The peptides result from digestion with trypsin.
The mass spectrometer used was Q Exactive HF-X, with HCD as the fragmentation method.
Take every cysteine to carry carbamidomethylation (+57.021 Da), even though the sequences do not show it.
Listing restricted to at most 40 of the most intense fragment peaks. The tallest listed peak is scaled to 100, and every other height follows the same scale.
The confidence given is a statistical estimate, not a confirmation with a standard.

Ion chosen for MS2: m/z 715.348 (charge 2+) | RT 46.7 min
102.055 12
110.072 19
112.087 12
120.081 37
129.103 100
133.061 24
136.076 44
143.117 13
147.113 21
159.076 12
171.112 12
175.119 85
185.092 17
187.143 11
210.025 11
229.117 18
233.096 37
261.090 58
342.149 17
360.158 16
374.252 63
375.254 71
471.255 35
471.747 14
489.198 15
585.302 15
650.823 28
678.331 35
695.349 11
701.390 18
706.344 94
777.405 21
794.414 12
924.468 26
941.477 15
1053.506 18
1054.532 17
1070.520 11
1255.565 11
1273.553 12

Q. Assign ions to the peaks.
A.
102.055	a1
112.087	immonium R-NH3
120.081	immonium F
136.076	immonium Y
175.119	y1
229.117	int VE
233.096	a2
261.090	b2
342.149	b3-H2O
360.158	b3
471.255	y7 2+
489.198	b4
585.302	y9 2+
650.823	y10 2+
678.331	y5-NH3
695.349	y5
706.344	parent-H2O 2+
777.405	y6-NH3
794.414	y6
924.468	y7-NH3
941.477	y7
1053.506	y8-NH3
1070.520	y8
1255.565	b10

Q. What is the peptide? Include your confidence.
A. EMVEFVSNYRR, probability 99%

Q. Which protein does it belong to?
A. Photosystem II 11 kDa protein (PSB, D8LJ72), residues 140 to 150.

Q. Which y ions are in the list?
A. y1, y5, y6, y7, y8, y9 and y10.